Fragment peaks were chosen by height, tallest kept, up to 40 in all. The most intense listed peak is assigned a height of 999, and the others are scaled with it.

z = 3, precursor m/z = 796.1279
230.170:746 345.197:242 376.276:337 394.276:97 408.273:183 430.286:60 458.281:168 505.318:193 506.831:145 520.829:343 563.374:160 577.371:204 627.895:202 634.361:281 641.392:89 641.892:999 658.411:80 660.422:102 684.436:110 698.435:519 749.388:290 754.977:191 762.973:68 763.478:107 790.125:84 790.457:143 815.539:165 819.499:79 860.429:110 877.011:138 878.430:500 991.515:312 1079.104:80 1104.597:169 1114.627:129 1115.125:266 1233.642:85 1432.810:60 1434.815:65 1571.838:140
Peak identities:
y1 +K(+229.16) 376.276
y2 +E 505.318
y3 +E 634.361
y4 +D 749.388
y5 +E 878.430
y6 +I 991.515
y7 +L 1104.597
y8 +E 1233.642
y11 +PQL 1571.838
b1 +(+229.16)-D 345.197
b2 +I 458.281
b3 +K(+229.16) 815.539
b3++ 408.273
b5++ +PQ 520.829
b6++ +L 577.371
b7++ +E 641.892
b8++ +L 698.435
b9++ +I 754.977
b10++ +E 819.499
b11++ +D 877.011
a2 430.286
p-H2O+++ 790.125
p-NH3+++ 790.457
tag ion 230.170
Top candidate: (+229.16)-DIK(+229.16)PQLELIEDEEK(+229.16) (prob. 0.99)
Mods: a TMT 6/10/11-plex tag on the N-terminus, a TMT 6/10/11-plex tag on K3 and a TMT 6/10/11-plex tag on K14
Formula: C98[13C]12H183N20[15N]3O34
Calculated monoisotopic mass: 2385.3611 Da
Share of listed intensity explained: 78%
Bonds covered: 12 of 13
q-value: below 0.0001
Protein's organism: Rattus norvegicus
Order taken from the database: P4-Q5

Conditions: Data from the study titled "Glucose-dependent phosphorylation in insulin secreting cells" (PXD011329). The sample material stems from Rattus norvegicus. Proteins were proteolysed with trypsin. Analysis was carried out on LTQ Orbitrap Elite.